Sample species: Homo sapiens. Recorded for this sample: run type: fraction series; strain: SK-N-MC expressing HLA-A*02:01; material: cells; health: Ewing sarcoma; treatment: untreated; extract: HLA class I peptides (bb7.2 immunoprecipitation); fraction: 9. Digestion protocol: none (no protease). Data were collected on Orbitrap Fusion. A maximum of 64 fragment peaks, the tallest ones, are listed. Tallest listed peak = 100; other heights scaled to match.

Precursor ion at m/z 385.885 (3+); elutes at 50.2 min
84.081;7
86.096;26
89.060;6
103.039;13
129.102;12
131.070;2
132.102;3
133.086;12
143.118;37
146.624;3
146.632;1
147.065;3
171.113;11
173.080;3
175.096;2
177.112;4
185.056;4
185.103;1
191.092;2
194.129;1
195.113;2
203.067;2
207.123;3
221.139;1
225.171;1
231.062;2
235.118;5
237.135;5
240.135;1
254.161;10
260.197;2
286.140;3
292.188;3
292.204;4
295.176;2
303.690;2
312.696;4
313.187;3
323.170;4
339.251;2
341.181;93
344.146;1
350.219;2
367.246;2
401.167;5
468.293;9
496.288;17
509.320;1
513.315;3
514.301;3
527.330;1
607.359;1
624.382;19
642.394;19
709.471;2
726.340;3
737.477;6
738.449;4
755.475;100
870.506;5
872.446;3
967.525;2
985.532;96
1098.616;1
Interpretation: GLDDPRLEKL, probability 99%
Calculated monoisotopic mass: 1154.6295 Da | Share of listed intensity explained: 58% | Cleavages seen: 6 of 9 | Protein: Alpha-2-macroglobulin receptor-associated protein (LRPAP1, P30533) | Protein's organism: Homo sapiens | Observed mass: 1154.633 Da | Order not fixed by the main ion series: P5-E8
Assignments:
84.081;7 [immonium K-NH3]
86.096;26 [immonium L/I]
89.060;6 [?]
103.039;13 [?]
129.102;12 [?]
131.070;2 [?]
132.102;3 [y1]
133.086;12 [?]
143.118;37 [a2]
146.624;3 [?]
146.632;1 [?]
147.065;3 [?]
171.113;11 [b2]
173.080;3 [?]
175.096;2 [?]
177.112;4 [?]
185.056;4 [?]
185.103;1 [?]
191.092;2 [?]
194.129;1 [?]
195.113;2 [?]
203.067;2 [int DD-CO]
207.123;3 [?]
221.139;1 [?]
225.171;1 [?]
231.062;2 [int DD]
235.118;5 [?]
237.135;5 [?]
240.135;1 [?]
254.161;10 [int PR]
260.197;2 [y2]
286.140;3 [b3]
292.188;3 [?]
292.204;4 [?]
295.176;2 [?]
303.690;2 [?]
312.696;4 [?]
313.187;3 [?]
323.170;4 [?]
339.251;2 [?]
341.181;93 [?]
344.146;1 [int LDD]
350.219;2 [?]
367.246;2 [int PRL]
401.167;5 [b4]
468.293;9 [?]
496.288;17 [int PRLE]
509.320;1 [?]
513.315;3 [?]
514.301;3 [?]
527.330;1 [int RLEK]
607.359;1 [?]
624.382;19 [int PRLEK]
642.394;19 [?]
709.471;2 [?]
726.340;3 [?]
737.477;6 [?]
738.449;4 [y6-NH3]
755.475;100 [y6]
870.506;5 [y7]
872.446;3 [?]
967.525;2 [y8-H2O]
985.532;96 [y8]
1098.616;1 [y9]